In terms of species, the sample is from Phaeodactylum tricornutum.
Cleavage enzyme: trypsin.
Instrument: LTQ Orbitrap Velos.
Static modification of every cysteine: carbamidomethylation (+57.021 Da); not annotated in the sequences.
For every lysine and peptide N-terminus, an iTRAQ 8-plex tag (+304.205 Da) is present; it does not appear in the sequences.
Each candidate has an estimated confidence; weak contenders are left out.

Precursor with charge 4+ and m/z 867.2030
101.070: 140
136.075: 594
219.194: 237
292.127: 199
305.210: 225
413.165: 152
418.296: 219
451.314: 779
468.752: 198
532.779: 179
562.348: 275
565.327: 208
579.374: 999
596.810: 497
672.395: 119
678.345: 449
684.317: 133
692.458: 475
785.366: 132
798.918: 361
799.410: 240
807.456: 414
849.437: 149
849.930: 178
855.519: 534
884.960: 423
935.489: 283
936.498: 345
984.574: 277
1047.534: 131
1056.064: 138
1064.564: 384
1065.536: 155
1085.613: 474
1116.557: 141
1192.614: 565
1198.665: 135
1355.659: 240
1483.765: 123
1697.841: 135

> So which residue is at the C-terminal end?
That is lysine (K).

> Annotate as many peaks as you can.
- y(1) +K, 451.314
- y(2) +Q, 579.374
- y(3) +I, 692.458
- y(4) +Y, 855.519
- y(5) +Q(+0.98), 984.574
- y(6) +T, 1085.613
- y(13)(2+), 884.960
- y(14)(2+) +T, 935.489
- y(16)(2+) +QL, 1056.064
- b(1) +L, 418.296
- b(2) +M(+15.99), 565.327
- b(4) +LE, 807.456
- b(5) +E, 936.498
- b(6) +Q, 1064.564
- b(7) +Q, 1192.614
- b(8) +Y, 1355.659
- b(9) +Q, 1483.765
- b(11) +LT, 1697.841
- y(2)-NH3, 562.348
- b(6)-NH3, 1047.534
- internal QY, 292.127
- internal PDAE, 413.165
- immonium Q, 101.070
- immonium Y, 136.075
- tag ion, 305.210

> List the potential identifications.
LM(+15.99)LEEQQYQLTPDAESALTQ(+0.98)YIQK
Confidence in the match: firm, 99%